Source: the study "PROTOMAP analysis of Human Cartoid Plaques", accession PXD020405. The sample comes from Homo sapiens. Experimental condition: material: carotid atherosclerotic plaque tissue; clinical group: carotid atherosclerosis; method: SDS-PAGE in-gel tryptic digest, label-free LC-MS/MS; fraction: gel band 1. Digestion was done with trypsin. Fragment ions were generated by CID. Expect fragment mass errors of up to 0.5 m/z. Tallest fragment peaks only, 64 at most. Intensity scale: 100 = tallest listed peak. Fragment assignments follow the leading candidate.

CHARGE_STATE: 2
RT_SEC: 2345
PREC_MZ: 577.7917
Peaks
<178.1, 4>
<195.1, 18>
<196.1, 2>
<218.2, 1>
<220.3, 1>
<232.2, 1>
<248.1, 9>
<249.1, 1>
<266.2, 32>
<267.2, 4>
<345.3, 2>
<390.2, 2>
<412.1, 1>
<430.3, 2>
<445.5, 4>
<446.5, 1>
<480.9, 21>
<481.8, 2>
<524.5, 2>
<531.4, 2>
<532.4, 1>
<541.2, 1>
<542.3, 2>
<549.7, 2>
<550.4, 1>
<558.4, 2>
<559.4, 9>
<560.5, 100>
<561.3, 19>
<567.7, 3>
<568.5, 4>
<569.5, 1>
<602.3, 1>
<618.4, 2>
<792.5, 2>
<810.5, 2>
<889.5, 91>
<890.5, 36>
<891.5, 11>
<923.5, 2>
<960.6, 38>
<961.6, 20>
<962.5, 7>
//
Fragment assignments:
232.2: y2 +GR
531.4: y5 +SVL
618.4: y6 +S
889.5: y8 +PC[Propionamide]
445.5: y8++
960.6: y9 +A
480.9: y9++
195.1: b2 +GH
266.2: b3 +A
810.5: b8
923.5: b9 +L
178.1: b2-NH3
248.1: b3-H2O
890.5: y8 isotope
961.6: y9 isotope
Sequence: GHAPC[Propionamide]SSVLGR
P(correct): 75%